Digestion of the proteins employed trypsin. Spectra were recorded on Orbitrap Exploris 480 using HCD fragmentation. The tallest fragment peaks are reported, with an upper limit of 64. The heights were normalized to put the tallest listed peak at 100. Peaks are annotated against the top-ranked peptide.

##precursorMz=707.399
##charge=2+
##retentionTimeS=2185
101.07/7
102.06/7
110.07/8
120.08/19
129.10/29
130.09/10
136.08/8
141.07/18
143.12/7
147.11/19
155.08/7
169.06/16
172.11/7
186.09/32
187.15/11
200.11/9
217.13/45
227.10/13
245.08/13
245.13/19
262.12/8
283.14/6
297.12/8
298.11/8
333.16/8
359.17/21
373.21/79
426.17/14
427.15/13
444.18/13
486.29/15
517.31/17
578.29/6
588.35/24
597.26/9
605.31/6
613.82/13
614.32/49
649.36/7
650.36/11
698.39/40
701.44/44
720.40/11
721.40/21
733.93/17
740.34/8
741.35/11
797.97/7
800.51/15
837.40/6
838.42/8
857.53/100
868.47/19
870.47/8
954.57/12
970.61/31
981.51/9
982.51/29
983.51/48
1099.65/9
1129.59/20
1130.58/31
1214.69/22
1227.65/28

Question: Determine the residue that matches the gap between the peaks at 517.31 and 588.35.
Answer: A difference of 71.04 is observed; it matches alanine (A), residue mass 71.04.

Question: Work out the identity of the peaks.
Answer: 517.31 (y5+); 588.35 (y6+ +A); 701.44 (y7+ +L); 800.51 (y8+ +V); 857.53 (y9+ +G); 970.61 (y10+ +I); 1099.65 (y11+ +E); 1214.69 (y12+ +D); 200.11 (b2+ +QA); 444.18 (b4+ +DE); 297.12 (b3-H2O+); 298.11 (b3-NH3+); 426.17 (b4-H2O+); 427.15 (b4-NH3+); 597.26 (b6-NH3+); 101.07 (a1+); 172.11 (a2+); 698.39 (prec-H2O++); 102.06 (imm(E))

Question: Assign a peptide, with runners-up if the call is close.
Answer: QADEIGVLAGALTR
Confidence: high, 90%
Close rivals: -
Likely co-fragmented peptide: ANPFNFAYLPEK (2+), giving 147.11 (y1+); 186.09 (b2+); 283.14 (b3+); 373.21 (y3+); 486.29 (y4+); 649.36 (y5+); 720.40 (y6+); 981.51 (y8+)